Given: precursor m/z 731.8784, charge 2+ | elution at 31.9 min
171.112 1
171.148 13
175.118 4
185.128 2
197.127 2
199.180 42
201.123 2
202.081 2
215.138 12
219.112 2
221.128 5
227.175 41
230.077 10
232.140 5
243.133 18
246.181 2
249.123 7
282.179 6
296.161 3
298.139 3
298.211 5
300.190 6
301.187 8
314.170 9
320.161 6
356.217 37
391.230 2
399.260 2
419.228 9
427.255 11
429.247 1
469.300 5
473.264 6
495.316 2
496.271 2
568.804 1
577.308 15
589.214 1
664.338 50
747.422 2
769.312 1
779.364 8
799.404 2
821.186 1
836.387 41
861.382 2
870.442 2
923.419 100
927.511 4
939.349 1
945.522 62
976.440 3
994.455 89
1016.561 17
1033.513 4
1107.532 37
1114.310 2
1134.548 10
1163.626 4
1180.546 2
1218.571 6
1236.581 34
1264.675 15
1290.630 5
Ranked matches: {"LLELASGDSPTFGR": "secure"}
Modified residues: none
Formula: C64H103N17O22
Monoisotopic mass: 1461.7464 Da
Explained intensity: 72%
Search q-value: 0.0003
Precursor neutral mass: 1461.742 Da
Termini: one end was not made by the enzyme
Fragment assignments: 175.118 y1 | 185.128 LA internal | 199.180 a2 | 215.138 LE-CO internal | 221.128 TF-CO internal | 227.175 b2 | 232.140 y2 | 243.133 LE internal | 249.123 TF internal | 296.161 ELA-H2O internal | 314.170 ELA internal | 356.217 b3 | 427.255 LELA internal | 469.300 b4 | 577.308 y5 | 664.338 y6 | 779.364 y7 | 836.387 y8 | 923.419 y9 | 976.440 y10-H2O | 994.455 y10 | 1107.532 y11 | 1218.571 y12-H2O | 1236.581 y12

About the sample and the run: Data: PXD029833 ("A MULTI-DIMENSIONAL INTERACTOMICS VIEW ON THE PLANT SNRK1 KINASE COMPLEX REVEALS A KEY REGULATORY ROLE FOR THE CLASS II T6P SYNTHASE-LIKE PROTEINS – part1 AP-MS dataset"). Taxon: Arabidopsis thaliana. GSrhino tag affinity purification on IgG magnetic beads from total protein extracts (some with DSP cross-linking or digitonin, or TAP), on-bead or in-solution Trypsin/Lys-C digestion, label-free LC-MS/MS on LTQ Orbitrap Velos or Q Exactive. Proteolytic enzyme: trypsin.